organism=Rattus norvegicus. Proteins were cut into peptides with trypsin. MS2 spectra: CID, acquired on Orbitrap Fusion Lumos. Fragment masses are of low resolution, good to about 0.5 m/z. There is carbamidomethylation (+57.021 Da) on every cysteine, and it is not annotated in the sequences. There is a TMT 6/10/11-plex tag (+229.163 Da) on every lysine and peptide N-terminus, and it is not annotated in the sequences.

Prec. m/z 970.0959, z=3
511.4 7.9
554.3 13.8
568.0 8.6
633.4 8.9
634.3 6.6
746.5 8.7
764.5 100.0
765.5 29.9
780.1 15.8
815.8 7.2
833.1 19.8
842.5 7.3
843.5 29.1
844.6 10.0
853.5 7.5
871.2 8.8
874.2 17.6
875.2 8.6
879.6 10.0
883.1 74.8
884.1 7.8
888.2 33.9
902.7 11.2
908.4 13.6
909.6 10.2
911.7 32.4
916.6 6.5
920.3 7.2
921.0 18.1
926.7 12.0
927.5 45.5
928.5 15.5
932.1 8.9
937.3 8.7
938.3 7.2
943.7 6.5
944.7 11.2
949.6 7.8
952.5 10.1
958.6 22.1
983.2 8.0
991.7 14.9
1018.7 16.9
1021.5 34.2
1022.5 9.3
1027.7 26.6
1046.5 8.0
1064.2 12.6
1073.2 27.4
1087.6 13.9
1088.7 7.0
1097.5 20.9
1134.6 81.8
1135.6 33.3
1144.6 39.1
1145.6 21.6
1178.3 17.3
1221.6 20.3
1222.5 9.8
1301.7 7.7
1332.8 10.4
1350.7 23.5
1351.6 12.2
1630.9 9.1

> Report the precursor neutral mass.
2907.266 Da, where the mass equals 3 times (m/z − 1.00728).

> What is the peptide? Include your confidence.
CEDCGGLLSEGDNQGCYPLDGHIL (99%)

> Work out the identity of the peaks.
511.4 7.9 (b7++)
554.3 13.8 (y5)
568.0 8.6 (b8++)
633.4 8.9 (?)
634.3 6.6 (?)
746.5 8.7 (y7-H2O)
764.5 100.0 (y7)
765.5 29.9 (y7 13C)
780.1 15.8 (y14++)
815.8 7.2 (?)
833.1 19.8 (?)
842.5 7.3 (?)
843.5 29.1 (?)
844.6 10.0 (?)
853.5 7.5 (?)
871.2 8.8 (?)
874.2 17.6 (?)
875.2 8.6 (?)
879.6 10.0 (?)
883.1 74.8 (b14++)
884.1 7.8 (?)
888.2 33.9 (y16++)
902.7 11.2 (b15-H2O++)
908.4 13.6 (b6)
909.6 10.2 (?)
911.7 32.4 (b15++)
916.6 6.5 (?)
920.3 7.2 (?)
921.0 18.1 (?)
926.7 12.0 (?)
927.5 45.5 (y8)
928.5 15.5 (y8 13C)
932.1 8.9 (?)
937.3 8.7 (?)
938.3 7.2 (?)
943.7 6.5 (?)
944.7 11.2 (y17++)
949.6 7.8 (?)
952.5 10.1 (?)
958.6 22.1 (?)
983.2 8.0 (?)
991.7 14.9 (b16++)
1018.7 16.9 (?)
1021.5 34.2 (b7)
1022.5 9.3 (b7 13C)
1027.7 26.6 (?)
1046.5 8.0 (?)
1064.2 12.6 (b17-H2O++)
1073.2 27.4 (b17++)
1087.6 13.9 (y9)
1088.7 7.0 (y9 13C)
1097.5 20.9 (?)
1134.6 81.8 (b8)
1135.6 33.3 (b8 13C)
1144.6 39.1 (y10)
1145.6 21.6 (y10 13C)
1178.3 17.3 (b19++)
1221.6 20.3 (b9)
1222.5 9.8 (b9 13C)
1301.7 7.7 (?)
1332.8 10.4 (b22++)
1350.7 23.5 (b10)
1351.6 12.2 (b10 13C)
1630.9 9.1 (?)

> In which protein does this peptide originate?
Lipoma-preferred partner homolog (Lpp, Q5XI07), residues 589 to 612.

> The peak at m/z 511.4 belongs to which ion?
For m/z 511.4, the assignment is b7++: the first 7 residues (CEDCGGL), charge 2+.

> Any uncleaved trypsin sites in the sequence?
It has none.

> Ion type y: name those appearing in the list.
y5, y7, y8, y9, y10, y14, y16 and y17.